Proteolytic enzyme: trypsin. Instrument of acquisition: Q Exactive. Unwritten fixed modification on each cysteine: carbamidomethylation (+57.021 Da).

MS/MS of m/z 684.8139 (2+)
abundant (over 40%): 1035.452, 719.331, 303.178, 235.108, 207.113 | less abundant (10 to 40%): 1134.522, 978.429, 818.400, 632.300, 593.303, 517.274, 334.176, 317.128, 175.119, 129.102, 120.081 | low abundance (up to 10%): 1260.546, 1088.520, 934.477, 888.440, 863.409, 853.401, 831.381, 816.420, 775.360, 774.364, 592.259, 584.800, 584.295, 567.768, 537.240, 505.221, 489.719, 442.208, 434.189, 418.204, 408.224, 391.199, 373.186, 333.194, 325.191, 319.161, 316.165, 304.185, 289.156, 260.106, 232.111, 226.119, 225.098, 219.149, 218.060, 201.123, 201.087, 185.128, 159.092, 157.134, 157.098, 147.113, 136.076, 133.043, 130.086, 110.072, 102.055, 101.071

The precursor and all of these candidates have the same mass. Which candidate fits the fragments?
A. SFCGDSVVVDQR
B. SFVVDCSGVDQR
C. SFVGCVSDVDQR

C
Series b and y, matched ions: 7 for A, 9 for B and 15 for C.

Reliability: almost certain
Fragment annotation:
y(9): 1035.452
b(2): 235.108
a(2): 207.113
y(6): 719.331
y(2): 303.178
y(7): 818.400
y(10): 1134.522
y(8): 978.429
internal-VGC: 317.128
y(4): 517.274
imm. F: 120.081
y(5): 632.300
y(1): 175.119
b(3): 334.176
internal-VG-CO: 129.102
y(3): 418.204
imm. C(cam): 133.043
internal-GC: 218.060
b(4): 391.199
y(8)++: 489.719
internal-CV-CO: 232.111
y(10)++: 567.768
b(3)-H2O: 316.165
b(4)-H2O: 373.186
imm. Q: 101.071
internal-CV: 260.106
internal-VG: 157.098